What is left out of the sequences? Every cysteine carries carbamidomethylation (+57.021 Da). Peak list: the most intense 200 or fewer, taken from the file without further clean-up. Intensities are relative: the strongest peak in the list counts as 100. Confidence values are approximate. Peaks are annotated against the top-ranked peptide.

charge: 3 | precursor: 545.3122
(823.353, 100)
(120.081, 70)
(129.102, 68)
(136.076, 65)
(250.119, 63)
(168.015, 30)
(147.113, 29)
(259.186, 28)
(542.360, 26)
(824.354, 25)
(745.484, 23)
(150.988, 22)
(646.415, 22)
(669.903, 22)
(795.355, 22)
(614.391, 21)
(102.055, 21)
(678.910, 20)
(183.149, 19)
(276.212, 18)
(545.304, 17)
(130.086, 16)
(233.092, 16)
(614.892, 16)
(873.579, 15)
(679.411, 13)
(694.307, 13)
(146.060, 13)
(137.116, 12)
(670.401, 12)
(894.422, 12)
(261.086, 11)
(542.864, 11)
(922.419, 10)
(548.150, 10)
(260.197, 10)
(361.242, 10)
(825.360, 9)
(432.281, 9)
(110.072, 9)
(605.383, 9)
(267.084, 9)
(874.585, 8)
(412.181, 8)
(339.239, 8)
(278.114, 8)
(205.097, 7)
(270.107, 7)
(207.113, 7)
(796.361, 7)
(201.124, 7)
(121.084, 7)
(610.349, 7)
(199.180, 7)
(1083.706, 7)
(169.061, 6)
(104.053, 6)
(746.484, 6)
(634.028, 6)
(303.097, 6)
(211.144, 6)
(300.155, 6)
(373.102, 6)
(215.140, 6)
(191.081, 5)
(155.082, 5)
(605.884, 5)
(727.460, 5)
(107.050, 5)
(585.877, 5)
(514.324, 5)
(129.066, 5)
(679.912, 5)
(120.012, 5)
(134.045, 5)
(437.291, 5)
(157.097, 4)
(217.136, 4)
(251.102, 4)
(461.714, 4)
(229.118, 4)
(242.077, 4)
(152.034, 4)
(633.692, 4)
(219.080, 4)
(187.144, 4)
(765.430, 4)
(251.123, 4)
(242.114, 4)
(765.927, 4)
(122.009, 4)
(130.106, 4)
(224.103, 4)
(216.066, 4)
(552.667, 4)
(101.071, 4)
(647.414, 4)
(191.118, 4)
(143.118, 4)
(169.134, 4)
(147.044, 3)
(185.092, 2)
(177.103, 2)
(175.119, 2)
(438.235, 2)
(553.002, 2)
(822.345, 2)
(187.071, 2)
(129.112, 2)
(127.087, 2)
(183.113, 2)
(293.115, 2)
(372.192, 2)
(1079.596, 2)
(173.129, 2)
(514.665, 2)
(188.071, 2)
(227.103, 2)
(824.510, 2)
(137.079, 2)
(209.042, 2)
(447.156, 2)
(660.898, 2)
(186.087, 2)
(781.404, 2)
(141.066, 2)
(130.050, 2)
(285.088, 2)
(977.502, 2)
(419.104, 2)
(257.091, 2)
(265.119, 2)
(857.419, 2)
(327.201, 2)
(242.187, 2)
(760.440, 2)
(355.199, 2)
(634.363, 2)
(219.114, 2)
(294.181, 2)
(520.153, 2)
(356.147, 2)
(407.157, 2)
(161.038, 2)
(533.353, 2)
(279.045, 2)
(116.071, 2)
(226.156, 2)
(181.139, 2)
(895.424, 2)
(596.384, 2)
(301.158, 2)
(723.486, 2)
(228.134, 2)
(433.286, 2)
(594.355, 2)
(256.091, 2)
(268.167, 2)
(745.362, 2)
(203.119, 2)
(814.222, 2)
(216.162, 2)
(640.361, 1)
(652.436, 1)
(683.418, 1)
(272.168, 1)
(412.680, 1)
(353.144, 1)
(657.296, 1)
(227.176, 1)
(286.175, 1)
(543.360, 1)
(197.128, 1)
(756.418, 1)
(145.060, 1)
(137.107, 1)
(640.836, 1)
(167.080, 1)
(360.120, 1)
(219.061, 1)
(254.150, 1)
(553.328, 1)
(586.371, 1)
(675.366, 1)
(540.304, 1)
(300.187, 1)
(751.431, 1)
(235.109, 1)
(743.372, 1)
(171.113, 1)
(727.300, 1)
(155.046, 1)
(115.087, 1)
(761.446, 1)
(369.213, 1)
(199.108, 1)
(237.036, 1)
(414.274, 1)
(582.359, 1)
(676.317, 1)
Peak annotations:
- y1-H2O, 129.102
- immonium Y, 136.076
- a2, 250.119
- y1, 147.113
- y10 2+, 542.360
- y7, 745.484
- y6, 646.415
- y13-H2O 2+, 669.903
- y12 2+, 614.391
- immonium E, 102.055
- y13 2+, 678.910
- y1-NH3, 130.086
- y12 2+ isotope, 614.892
- y8, 873.579
- y13 2+ isotope, 679.411
- y13-H2O 2+ isotope, 670.401
- b2-NH3, 261.086
- y10 2+ isotope, 542.864
- y2, 260.197
- y3, 361.242
- y4, 432.281
- y12-H2O 2+, 605.383
- y8 isotope, 874.585
- internal-PIK, 339.239
- b2, 278.114
- y10, 1083.706
- y7 isotope, 746.484
- y12-H2O 2+ isotope, 605.884
- y11 2+, 585.877
- y13 2+ 2nd isotope, 679.912
- y8 2+, 437.291
- a2 isotope, 251.123
- internal-GSP, 242.114
- internal-GSP-H2O, 224.103
- y6 isotope, 647.414
- immonium Y isotope, 137.079
- b4-NH3, 447.156
- y2-H2O, 242.187
- y14 2+, 760.440
- internal-GSPI, 355.199
- b3, 407.157
- y10-H2O 2+, 533.353
- y4 isotope, 433.286
- internal-TLA-H2O, 268.167
- internal-PIKVTL, 652.436
- internal-TLA, 286.175
- y14-H2O 2+, 751.431
- y4-H2O, 414.274
Candidate peptides:
1. NYEGSPIKVTLATLK 99%
Chemical formula: C74H124N18O23
Error: +3.7 ppm
Intensity explained: 42%
Backbone bonds with an ion: 12 of 14
Protein: Nucleophosmin (NPM1, P06748)
Protein's organism: Homo sapiens
Residues whose order the peaks leave open: P6-I7, T10-L11

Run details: The material is from Homo sapiens. The sample: strain: MCF-7; material: cell lysate; method: SILAC, Q Exactive; silac pair: MCF-7 vs MCF-7 control. Tandem mass spectra were obtained by HCD.